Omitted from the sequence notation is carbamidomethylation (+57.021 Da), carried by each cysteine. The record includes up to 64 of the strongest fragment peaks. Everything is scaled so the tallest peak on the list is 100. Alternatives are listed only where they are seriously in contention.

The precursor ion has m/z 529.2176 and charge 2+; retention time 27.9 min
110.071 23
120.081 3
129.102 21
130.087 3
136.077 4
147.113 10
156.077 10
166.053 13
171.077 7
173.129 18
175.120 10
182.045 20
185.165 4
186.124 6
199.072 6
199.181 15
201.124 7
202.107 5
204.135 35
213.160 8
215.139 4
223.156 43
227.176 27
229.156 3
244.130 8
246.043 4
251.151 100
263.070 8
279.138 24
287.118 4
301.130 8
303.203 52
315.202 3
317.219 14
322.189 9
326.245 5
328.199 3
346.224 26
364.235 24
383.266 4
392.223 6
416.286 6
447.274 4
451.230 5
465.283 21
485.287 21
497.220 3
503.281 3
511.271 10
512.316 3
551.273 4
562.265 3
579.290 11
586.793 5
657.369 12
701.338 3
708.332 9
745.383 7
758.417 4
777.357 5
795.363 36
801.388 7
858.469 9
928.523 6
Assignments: 175.120: y1 +R; 322.189: y2 +F; 451.230: y3 +E; 579.290: y4 +Q; 708.332: y5 +E; 795.363: y6 +S; 263.070: b2 +DM(ox); 562.265: y4-NH3; 777.357: y6-H2O; 199.072: b2-CH4SO; 497.220: prec-CH4SO(2+); 120.081: immonium F
Assignment: DM(ox)SEQEFR (prob. 0.90)
Modifications: oxidation on M2; Molecular formula: C42H64N12O18S; Precursor mass error: +2.3 ppm; Explained intensity: 13%; Taxon: Danio rerio; Measured neutral mass: 1056.421 Da; Order not shown by the fragments: D1-M2

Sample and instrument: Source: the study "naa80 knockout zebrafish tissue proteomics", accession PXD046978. The material is from Danio rerio. Peptides were generated by digestion with trypsin. Data were collected with HCD fragmentation on Orbitrap Exploris 480.